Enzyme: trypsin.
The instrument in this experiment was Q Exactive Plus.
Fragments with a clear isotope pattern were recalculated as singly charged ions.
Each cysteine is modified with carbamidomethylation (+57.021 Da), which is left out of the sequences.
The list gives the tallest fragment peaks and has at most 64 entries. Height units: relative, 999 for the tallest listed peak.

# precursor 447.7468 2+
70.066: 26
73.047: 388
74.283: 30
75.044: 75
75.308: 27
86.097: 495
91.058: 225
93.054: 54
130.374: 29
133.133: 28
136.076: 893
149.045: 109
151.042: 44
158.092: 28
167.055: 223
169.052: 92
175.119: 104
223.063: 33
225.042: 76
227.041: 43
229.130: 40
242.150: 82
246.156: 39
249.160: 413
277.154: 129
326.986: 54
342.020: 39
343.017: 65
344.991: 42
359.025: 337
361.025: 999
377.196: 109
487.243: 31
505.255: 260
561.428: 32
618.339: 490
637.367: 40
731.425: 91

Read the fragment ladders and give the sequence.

The precursor has m/z 447.7468 and charge 2+, which gives a neutral mass of 893.479 Da.

y series, read from the C-terminus, starting from water plus a proton (19.018):
y1 175.119: +156.101 = R
y2 246.156: +71.037 = A
y3 377.196: +131.040 = M
y4 505.255: +128.059 = Q
y5 618.339: +113.084 = L/I
y6 731.425: +113.086 = L/I
From the final y ion to the full peptide (MH+): 163.06 = Y

Sequence matched: YLIQMAR (theoretical mass 893.479 Da). Note that the steps do not separate L from I.

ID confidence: confident
Peak annotations: Imm-L/I 86.097, Imm-Y 136.076, y1-NH3 158.092, y1 175.119, y2-NH3 229.130, internal IQ 242.150, y2 246.156, a2 249.160, b2 277.154, y3 377.196, y4-H2O 487.243, y4 505.255, y5 618.339, y6 731.425